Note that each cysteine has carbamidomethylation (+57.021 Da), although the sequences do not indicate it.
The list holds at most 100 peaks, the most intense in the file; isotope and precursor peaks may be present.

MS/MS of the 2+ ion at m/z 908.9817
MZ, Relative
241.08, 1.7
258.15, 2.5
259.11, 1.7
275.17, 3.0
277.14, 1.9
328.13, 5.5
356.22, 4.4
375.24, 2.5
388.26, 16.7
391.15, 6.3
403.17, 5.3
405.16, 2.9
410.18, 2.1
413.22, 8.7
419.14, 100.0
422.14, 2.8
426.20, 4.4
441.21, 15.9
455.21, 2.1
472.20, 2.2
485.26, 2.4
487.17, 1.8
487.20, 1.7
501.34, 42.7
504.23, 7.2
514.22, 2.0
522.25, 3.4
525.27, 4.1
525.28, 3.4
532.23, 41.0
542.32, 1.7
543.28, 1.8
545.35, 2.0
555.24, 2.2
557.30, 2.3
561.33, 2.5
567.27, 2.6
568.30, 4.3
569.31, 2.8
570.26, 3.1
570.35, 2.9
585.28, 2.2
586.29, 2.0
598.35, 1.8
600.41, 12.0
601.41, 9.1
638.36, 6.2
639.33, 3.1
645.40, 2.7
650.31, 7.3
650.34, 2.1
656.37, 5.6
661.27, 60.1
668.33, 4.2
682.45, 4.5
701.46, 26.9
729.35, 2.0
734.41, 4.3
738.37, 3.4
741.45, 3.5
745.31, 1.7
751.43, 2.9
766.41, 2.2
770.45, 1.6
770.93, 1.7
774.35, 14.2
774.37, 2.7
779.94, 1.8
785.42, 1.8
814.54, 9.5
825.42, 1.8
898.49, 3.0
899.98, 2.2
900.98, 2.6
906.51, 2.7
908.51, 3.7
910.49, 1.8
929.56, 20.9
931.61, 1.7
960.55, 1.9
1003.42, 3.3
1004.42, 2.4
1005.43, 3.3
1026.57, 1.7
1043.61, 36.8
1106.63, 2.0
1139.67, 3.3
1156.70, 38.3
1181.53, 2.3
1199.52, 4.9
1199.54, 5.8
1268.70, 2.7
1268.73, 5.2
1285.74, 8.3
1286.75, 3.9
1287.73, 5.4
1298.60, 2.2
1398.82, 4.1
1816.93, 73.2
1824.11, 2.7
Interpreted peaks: 275.17 (y2 +QK), 388.26 (y3 +L), 501.34 (y4 +L), 600.41 (y5 +V), 701.46 (y6 +T), 814.54 (y7 +L), 929.56 (y8 +D), 1043.61 (y9 +N), 1156.70 (y10 +L), 1285.74 (y11 +E), 1398.82 (y12 +L), 779.94 (y13(2+) +C), 259.11 (b2 +[Gln->pyro-Glu]-QF), 419.14 (b3 +C), 532.23 (b4 +L), 661.27 (b5 +E), 774.35 (b6 +L), 1003.42 (b8 +ND), 258.15 (y2-NH3), 1026.57 (y9-NH3), 1139.67 (y10-NH3), 570.35 (y10-NH3(2+)), 1268.70 (y11-NH3), 770.93 (y13-H2O(2+)), 514.22 (b4-H2O), 1199.54 (b10-H2O), 1298.60 (b11-H2O), 391.15 (a3), 504.23 (a4), 899.98 (p-H2O(2+)), 356.22 (int(LEL)), 403.17 (int(CLE)), 472.20 (int(ELND)), 601.41 (y5 isotope), 1004.42 (b8 isotope), 1286.75 (y11 isotope)
Proposed peptide: [Gln->pyro-Glu]-QFCLELNDLTVLLQK
Confidence: 0.99
Not ruled out: n/a
Mods: cyclisation to pyroglutamate on the N-terminus; Chemical formula: C82H133N19O25S; Theoretical neutral mass: 1815.9441 Da; Precursor error: +2.6 ppm; Cleavages seen: 12 of 14; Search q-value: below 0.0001; Order taken from the database: Q1-F2, Q14-K15

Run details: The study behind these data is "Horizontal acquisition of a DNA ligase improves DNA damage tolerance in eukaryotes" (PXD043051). The biological material was derived from Adineta vaga. Experimental condition: material: whole animal soluble protein extract. Digestion enzyme: trypsin. MS/MS acquired on timsTOF Pro.